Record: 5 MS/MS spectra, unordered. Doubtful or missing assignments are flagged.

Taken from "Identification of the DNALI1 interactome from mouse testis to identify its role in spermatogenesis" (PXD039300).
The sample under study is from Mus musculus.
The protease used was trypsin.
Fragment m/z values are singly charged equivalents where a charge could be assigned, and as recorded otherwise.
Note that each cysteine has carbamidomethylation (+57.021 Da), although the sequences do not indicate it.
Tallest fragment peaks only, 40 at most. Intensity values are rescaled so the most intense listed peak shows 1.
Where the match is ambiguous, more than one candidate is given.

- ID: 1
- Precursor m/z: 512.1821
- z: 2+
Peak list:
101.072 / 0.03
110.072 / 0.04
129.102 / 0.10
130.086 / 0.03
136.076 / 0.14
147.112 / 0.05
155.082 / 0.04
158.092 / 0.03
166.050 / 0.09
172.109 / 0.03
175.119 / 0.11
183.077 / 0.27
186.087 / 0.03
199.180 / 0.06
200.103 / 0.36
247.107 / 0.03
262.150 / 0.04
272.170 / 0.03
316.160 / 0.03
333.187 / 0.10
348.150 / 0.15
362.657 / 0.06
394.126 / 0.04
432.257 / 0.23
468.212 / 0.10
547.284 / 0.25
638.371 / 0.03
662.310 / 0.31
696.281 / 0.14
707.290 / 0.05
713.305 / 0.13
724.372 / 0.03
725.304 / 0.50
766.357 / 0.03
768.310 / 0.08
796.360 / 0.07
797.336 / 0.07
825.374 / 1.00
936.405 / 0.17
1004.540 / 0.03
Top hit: no peptide assigned

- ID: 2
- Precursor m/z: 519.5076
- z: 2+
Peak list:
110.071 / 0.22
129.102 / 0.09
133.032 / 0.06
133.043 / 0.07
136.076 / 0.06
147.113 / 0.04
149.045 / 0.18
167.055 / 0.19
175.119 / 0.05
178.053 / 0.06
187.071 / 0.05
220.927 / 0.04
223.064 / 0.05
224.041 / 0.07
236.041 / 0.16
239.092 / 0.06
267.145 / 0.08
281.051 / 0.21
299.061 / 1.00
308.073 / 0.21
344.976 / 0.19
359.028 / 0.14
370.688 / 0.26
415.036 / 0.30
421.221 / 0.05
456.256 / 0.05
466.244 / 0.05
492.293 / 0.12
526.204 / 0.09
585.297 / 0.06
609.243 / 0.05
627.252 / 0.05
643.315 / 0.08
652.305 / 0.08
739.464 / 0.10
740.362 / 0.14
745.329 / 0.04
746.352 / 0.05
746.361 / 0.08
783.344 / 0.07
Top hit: no confident match

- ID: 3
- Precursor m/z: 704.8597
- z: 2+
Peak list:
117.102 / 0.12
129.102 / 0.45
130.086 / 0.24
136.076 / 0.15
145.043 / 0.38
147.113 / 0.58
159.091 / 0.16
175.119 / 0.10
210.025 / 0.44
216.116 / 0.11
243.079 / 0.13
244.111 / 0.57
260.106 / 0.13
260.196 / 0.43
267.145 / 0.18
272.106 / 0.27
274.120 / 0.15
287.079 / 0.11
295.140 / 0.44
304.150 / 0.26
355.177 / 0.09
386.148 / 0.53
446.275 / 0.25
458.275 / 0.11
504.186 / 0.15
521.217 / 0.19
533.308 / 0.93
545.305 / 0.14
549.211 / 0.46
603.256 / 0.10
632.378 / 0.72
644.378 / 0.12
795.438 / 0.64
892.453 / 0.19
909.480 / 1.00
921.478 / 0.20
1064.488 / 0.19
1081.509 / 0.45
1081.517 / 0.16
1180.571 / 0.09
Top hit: no confident match

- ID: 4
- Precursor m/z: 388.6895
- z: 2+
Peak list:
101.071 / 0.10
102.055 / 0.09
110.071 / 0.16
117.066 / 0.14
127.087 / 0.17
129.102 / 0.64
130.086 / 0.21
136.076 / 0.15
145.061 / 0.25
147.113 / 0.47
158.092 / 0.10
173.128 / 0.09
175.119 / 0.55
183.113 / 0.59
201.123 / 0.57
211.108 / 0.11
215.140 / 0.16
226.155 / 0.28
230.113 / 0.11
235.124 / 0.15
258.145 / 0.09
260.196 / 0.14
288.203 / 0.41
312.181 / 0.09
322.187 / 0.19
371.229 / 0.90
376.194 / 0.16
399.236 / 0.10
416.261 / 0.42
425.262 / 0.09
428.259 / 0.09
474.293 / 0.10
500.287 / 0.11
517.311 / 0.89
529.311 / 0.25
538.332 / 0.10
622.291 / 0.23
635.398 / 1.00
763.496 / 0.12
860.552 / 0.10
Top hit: GPGQDFR
Confidence in the match: tentative
Other candidates: none in contention
Peak assignments: 101.071 (imm(Q)), 127.087 (a2+), 158.092 (y1-NH3+), 175.119 (y1+), 322.187 (y2+), 622.291 (y5+)

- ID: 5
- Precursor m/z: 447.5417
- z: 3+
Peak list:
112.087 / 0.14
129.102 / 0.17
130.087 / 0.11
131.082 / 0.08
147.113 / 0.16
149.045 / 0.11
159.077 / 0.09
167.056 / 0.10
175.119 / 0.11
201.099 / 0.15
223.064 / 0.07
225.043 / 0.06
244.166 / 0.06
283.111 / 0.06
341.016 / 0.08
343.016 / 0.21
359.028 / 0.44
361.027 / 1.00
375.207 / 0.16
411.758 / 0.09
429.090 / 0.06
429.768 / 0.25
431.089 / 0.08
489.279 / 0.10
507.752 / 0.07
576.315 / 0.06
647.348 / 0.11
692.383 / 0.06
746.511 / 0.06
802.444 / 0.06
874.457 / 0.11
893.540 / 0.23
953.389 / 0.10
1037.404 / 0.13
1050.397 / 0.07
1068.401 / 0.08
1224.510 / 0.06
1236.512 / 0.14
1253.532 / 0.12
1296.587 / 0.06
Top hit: not identified